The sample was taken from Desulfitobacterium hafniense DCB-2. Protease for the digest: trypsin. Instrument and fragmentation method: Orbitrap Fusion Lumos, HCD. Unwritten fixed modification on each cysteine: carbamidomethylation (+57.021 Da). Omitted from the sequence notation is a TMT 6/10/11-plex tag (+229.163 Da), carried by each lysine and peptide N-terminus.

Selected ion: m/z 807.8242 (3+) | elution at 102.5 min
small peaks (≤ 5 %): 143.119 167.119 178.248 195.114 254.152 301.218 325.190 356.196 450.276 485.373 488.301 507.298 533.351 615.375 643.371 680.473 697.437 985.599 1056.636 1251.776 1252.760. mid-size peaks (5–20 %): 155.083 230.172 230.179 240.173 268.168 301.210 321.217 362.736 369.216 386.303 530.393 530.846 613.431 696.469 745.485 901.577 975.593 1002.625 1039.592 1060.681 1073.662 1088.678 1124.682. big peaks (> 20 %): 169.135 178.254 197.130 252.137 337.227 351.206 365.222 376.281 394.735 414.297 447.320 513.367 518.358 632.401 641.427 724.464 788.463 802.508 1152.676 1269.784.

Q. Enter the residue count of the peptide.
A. It has 20 residues.

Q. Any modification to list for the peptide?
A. Yes, oxidation on M5.

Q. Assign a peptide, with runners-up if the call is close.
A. AIVQM[Oxidation]PPGIPVATVGINAAK
Estimated confidence: very strong
Could also be: -

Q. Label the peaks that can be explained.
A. int PG = 155.08 | int PP-CO = 167.12 | int PV-CO = 169.14 | int PP = 195.11 | int PV = 197.13 | whole tag = 230.17 | int PPG = 252.14 | int PGI = 268.17 | b_1 = 301.21 | int GINA = 356.20 | int PPGI = 365.22 | int PVAT = 369.22 | y_1 = 376.28 | a_2 = 386.30 | b_2 = 414.30 | y_2 = 447.32 | a_3 = 485.37 | b_3 = 513.37 | y_3 = 518.36 | a_4 = 613.43 | y_4-NH3 = 615.38 | y_4 = 632.40 | b_4 = 641.43 | b_5-CH4SO = 724.46 | y_5 = 745.49 | b_5 = 788.46 | y_6 = 802.51 | y_7 = 901.58 | b_8-CH4SO = 975.59 | y_8-NH3 = 985.60 | y_8 = 1002.63 | b_8 = 1039.59 | y_9-NH3 = 1056.64 | y_9 = 1073.66 | b_9-CH4SO = 1088.68 | a_9 = 1124.68 | b_9 = 1152.68 | y_11-H2O = 1251.78 | y_11-NH3 = 1252.76 | y_11 = 1269.78

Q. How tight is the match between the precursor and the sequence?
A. The calculated value is m/z 807.8150, and the resulting error is +11.4 ppm.

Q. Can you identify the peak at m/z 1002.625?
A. Ion: y_8. m/z: 1002.625. Corresponds to the last 8 residues (TVGINAAK), charge 1+.

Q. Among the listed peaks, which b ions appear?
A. b1, b2, b3, b4, b5, b8 and b9.